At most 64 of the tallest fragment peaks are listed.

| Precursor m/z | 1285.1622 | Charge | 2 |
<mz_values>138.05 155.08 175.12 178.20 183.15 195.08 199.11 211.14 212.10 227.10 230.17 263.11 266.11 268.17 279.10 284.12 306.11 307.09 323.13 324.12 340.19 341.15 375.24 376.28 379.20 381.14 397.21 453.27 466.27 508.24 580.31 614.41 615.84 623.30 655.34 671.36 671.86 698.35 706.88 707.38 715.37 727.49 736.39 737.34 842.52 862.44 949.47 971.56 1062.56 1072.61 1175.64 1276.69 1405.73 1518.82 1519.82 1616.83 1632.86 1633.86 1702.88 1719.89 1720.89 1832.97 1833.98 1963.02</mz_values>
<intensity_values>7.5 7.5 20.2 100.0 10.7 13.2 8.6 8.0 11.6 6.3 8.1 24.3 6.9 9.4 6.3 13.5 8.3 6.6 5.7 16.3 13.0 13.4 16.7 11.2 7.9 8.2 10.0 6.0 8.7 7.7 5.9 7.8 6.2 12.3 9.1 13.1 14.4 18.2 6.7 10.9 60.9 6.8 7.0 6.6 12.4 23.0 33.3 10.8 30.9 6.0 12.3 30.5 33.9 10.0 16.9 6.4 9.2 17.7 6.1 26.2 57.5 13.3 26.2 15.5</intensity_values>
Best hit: NPEGPLEISNLETIISFPGGESLR
Confidence: high, 99%
Not ruled out: none
PTMs: none | Formula: C113H181N29O39 | Theoretical neutral mass: 2568.3071 Da | Precursor error: +1.1 ppm | Share of listed intensity explained: 59% | Bonds covered: 15 of 23 | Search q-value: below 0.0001 | Protein's organism: Mus musculus | Neutral mass: 2568.310 Da
Fragment annotation: 175.12 y1 | 375.24 y3 | 715.37 y7 | 862.44 y8 | 949.47 y9 | 1062.56 y10 | 1175.64 y11 | 1276.69 y12 | 1405.73 y13 | 1518.82 y14 | 1632.86 y15 | 1719.89 y16 | 1832.97 y17 | 212.10 b2 | 341.15 b3 | 737.34 b7 | 698.35 y7-NH3 | 195.08 b2-NH3 | 323.13 b3-H2O | 324.12 b3-NH3 | 381.14 b4-NH3 | 155.08 internal GP | 183.15 internal PL-CO | 199.11 internal PE-CO | 211.14 internal PL | 227.10 internal PE | 266.11 internal PEG-H2O | 268.17 internal GPL | 284.12 internal PEG | 340.19 internal PLE | 397.21 internal EGPL | 453.27 internal PLEI | 623.30 internal PEGPLE | 1519.82 y14 iso1 | 1633.86 y15 iso1 | 1833.98 y17 iso1

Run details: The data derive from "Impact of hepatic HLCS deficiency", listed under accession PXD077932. Organism: Mus musculus. Sample conditions: run type: fraction series; material: liver; genotype: Hlcs floxed; time: 24 h fasted; tmt mix: eGFP-injected control and iCre-injected Hlcs liver knockout; fraction: 14. Enzyme: trypsin. Measured on Orbitrap Fusion Lumos (HCD).